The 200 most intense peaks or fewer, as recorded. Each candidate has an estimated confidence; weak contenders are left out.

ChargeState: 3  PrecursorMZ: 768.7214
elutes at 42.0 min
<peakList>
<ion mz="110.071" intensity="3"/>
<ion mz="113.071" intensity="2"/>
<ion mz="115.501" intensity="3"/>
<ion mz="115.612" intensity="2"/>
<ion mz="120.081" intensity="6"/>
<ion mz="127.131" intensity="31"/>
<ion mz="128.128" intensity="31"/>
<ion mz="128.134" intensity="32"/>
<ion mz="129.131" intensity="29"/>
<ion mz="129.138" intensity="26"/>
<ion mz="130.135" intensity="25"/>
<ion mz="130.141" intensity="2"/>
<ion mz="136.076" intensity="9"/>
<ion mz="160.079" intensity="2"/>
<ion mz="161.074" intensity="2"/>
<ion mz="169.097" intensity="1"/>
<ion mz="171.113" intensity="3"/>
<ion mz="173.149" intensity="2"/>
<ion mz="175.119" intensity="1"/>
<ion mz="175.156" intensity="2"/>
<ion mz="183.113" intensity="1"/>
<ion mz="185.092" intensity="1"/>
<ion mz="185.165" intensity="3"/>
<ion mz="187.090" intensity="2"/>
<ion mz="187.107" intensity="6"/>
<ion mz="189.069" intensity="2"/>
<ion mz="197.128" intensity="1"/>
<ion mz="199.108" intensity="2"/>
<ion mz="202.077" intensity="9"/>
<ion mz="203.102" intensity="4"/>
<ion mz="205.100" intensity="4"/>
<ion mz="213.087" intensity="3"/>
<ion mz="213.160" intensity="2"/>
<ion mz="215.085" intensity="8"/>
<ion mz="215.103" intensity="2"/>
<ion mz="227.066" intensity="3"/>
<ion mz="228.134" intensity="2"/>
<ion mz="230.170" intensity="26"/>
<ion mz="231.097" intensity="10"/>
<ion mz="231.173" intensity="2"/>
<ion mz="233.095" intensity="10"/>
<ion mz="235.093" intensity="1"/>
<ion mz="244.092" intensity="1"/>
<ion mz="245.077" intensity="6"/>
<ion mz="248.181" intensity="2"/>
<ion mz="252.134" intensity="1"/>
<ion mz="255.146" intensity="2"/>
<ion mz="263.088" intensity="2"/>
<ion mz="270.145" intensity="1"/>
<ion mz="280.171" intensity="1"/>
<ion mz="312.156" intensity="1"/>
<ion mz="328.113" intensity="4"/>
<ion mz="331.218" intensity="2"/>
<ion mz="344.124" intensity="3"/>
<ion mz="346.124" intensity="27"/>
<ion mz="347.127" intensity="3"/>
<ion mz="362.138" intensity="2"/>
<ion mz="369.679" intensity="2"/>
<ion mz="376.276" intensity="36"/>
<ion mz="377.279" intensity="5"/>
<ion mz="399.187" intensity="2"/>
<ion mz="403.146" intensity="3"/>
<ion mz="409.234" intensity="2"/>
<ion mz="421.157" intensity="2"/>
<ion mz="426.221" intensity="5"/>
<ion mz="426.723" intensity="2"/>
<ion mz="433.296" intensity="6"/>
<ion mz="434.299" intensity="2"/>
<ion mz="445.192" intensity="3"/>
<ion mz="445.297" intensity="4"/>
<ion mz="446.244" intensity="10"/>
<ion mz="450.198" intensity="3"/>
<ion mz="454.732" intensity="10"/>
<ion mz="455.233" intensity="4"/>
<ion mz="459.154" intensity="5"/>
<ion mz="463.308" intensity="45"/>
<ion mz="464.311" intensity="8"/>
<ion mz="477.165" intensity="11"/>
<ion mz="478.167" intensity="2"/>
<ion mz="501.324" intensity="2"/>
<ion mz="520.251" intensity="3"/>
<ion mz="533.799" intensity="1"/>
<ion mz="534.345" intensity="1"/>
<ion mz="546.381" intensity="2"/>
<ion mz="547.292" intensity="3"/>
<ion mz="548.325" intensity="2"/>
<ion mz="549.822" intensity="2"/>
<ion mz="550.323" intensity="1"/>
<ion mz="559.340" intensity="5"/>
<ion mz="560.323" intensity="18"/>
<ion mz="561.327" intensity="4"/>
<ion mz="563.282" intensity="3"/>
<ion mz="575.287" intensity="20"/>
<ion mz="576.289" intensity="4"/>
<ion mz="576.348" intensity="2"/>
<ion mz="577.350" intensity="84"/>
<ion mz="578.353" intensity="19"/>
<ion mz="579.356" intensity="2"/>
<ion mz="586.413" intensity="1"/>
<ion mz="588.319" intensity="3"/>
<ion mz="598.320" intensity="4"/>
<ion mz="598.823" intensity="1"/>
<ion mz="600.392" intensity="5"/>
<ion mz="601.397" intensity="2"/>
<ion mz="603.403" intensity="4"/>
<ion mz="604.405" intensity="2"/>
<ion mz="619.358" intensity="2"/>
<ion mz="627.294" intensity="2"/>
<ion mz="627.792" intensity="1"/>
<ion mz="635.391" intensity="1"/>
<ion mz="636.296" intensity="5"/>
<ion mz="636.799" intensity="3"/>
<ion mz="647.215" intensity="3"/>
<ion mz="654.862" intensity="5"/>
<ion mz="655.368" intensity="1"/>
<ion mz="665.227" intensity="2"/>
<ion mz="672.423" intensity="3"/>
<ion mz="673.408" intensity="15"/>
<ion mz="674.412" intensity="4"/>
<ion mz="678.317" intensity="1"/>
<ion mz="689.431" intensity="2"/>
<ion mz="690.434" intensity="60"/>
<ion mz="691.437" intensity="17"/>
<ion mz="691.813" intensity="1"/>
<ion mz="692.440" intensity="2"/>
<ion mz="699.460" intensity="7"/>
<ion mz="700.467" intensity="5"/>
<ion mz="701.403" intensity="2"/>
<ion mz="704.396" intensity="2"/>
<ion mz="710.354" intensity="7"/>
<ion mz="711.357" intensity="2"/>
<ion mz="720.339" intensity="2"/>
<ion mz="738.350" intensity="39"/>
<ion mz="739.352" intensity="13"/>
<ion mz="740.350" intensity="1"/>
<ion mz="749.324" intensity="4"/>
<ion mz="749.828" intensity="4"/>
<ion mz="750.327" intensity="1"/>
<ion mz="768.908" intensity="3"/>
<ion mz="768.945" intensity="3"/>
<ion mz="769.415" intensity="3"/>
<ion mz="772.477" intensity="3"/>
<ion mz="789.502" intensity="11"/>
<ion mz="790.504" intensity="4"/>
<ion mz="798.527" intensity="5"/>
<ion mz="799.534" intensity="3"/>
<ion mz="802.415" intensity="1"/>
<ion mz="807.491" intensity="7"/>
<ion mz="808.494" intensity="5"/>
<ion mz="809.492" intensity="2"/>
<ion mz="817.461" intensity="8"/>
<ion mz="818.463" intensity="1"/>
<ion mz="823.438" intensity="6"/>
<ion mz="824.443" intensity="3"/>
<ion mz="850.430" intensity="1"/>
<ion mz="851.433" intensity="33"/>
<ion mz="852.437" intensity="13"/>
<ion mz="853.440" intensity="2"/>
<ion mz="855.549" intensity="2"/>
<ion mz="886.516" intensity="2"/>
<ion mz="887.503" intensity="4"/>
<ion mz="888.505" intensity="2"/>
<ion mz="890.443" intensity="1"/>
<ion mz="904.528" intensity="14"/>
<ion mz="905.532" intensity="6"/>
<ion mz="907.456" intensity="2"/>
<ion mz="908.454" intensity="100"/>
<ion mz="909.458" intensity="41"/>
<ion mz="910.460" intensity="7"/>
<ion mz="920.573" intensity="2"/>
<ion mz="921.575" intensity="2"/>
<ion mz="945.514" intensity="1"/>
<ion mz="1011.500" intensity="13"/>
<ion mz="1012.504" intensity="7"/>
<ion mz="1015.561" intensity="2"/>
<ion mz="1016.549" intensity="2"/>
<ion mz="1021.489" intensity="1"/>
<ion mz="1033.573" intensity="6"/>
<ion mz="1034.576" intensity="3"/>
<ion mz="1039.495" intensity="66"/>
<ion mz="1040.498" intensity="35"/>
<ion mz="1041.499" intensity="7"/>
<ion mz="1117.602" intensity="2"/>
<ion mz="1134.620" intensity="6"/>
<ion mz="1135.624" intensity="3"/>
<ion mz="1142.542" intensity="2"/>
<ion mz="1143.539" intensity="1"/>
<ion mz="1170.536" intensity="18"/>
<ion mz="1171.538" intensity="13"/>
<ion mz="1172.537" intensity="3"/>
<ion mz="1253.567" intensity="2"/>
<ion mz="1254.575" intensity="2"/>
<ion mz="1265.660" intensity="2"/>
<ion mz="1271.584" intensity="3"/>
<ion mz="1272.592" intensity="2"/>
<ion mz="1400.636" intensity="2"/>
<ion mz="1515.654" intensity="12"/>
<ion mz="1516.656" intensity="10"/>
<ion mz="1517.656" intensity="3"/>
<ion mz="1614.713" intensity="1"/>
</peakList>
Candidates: {"[+229.1629]-TDEYLGMMTEDVLNSK[+229.1629]": 0.99}
Modifications: a TMT 6/10/11-plex tag on the N-terminus and a TMT 6/10/11-plex tag on K16; Calculated monoisotopic mass: 2303.1431 Da; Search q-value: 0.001; Protein match: TlpA family protein disulfide reductase (EU348_21990, A0A411DTH9); Precursor neutral mass: 2303.142 Da; Residues whose order the peaks leave open: none
Annotated peaks: 127.13 reporter, 128.13 reporter, 128.13 reporter, 129.13 reporter, 129.14 reporter, 130.14 reporter, 130.14 reporter, 136.08 immonium Y, 161.07 internal GM-CO, 171.11 internal LG, 185.17 internal VL-CO, 187.11 internal DV-CO, 189.07 internal GM, 203.10 internal TE-CO, 205.10 internal MT-CO, 213.09 internal TE-H2O, 213.16 internal VL, 215.09 internal MT-H2O, 215.10 internal DV, 227.07 internal DE-H2O, 228.13 internal LN, 230.17 tag ion, 231.10 internal TE, 231.17 tag ion isotope, 233.10 internal MT, 235.09 internal MM-CO, 245.08 internal DE, 263.09 internal MM, 280.17 y3-H2O++, 328.11 internal TED-H2O, 331.22 b1, 346.12 internal TED, 347.13 internal TED isotope, 362.14 internal MTE, 376.28 y1, 377.28 y1 isotope, 421.16 internal GMMT, 445.19 internal TEDV, 445.30 y2-H2O, 446.24 b2, 463.31 y2, 464.31 y2 isotope, 477.17 internal MTED, 478.17 internal MTED isotope, 547.29 a3, 559.34 y3-H2O, 560.32 y3-NH3, 561.33 y3-NH3 isotope, 575.29 b3, 576.29 b3 isotope, 577.35 y3, 578.35 y3 isotope, 579.36 y3 2nd isotope, 672.42 y4-H2O, 673.41 y4-NH3, 674.41 y4-NH3 isotope, 690.43 y4, 691.44 y4 isotope, 692.44 y4 2nd isotope, 710.35 a4, 711.36 a4 isotope, 720.34 b4-H2O, 738.35 b4, 739.35 b4 isotope, 740.35 b4 2nd isotope, 772.48 y5-NH3, 789.50 y5, 790.50 y5 isotope, 823.44 a5, 824.44 a5 isotope, 851.43 b5, 852.44 b5 isotope, 853.44 b5 2nd isotope, 886.52 y6-H2O, 887.50 y6-NH3, 888.51 y6-NH3 isotope, 890.44 b6-H2O, 904.53 y6, 905.53 y6 isotope, 908.45 b6, 909.46 b6 isotope, 910.46 b6 2nd isotope, 1011.50 a7, 1012.50 a7 isotope, 1015.56 y7-H2O, 1016.55 y7-NH3, 1021.49 b7-H2O, 1033.57 y7, 1034.58 y7 isotope, 1039.50 b7, 1040.50 b7 isotope, 1041.50 b7 2nd isotope, 1117.60 y8-NH3, 1134.62 y8, 1135.62 y8 isotope, 1142.54 a8, 1143.54 a8 isotope, 1170.54 b8, 1171.54 b8 isotope, 1172.54 b8 2nd isotope, 1253.57 b9-H2O, 1254.58 b9-H2O isotope, 1265.66 y9, 1271.58 b9, 1272.59 b9 isotope, 1400.64 b10, 1515.65 b11, 1516.66 b11 isotope, 1517.66 b11 2nd isotope, 1614.71 b12

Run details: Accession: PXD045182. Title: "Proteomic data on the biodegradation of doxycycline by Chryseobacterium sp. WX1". Material from Chryseobacterium sp. P567 was analysed. Recorded for this sample: strain: WX1; material: cells; time: 24 h; medium: doxycycline degradation medium. Enzyme: trypsin. Mass spectrometer: Orbitrap Exploris 480. Fragmentation method: HCD.